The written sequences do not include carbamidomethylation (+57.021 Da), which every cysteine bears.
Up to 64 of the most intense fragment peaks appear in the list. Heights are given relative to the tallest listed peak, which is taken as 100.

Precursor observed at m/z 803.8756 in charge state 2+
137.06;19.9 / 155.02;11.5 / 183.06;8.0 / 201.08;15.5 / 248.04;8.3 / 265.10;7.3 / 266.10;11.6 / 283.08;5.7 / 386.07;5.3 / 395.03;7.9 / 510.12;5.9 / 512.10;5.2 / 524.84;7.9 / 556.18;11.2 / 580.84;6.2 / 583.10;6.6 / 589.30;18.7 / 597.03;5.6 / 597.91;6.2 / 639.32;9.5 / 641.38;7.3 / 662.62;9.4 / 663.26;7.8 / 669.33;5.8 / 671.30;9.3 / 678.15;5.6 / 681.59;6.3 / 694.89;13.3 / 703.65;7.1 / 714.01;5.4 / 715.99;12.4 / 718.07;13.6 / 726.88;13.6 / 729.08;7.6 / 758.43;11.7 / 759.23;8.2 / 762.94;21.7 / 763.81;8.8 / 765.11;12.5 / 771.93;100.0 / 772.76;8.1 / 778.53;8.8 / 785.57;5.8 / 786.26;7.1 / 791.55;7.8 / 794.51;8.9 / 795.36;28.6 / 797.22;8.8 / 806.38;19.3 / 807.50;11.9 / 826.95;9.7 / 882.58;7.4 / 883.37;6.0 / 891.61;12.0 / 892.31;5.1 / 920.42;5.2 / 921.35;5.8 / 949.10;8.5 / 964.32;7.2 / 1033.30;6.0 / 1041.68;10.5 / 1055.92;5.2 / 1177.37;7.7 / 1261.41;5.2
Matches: {"R[Label:13C(6)15N(4)]MEELHNQEM[Oxidation]QK[Label:13C(6)15N(2)]": "confident, 99%"}
Chemical formula: C51[13C]12H105N15[15N]6O23S2 | Matched intensity: 23% | Cleavages seen: 5 of 11 | Source protein: Splicing factor, proline- and glutamine-rich (SFPQ, P23246) | Position in protein: 548-559 | Organism: Homo sapiens | Neutral mass: 1605.737 Da | Residues the ladder does not order: R1-E4, L5-H6, N7-E9
Fragment ions: 137.06 y1-H2O; 806.38 b6; 589.30 b9²⁺; 726.88 b11²⁺; 807.50 b6 M+1; 266.10 y2-NH3; 155.02 y1; 556.18 b4; 1177.37 b9; 641.38 a5; 265.10 y2-H2O; 921.35 y7-NH3; 283.08 y2; 892.31 a7

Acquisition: Source organism: Homo sapiens. Acquired on Orbitrap Fusion. Fragment m/z values are accurate only to about 0.5.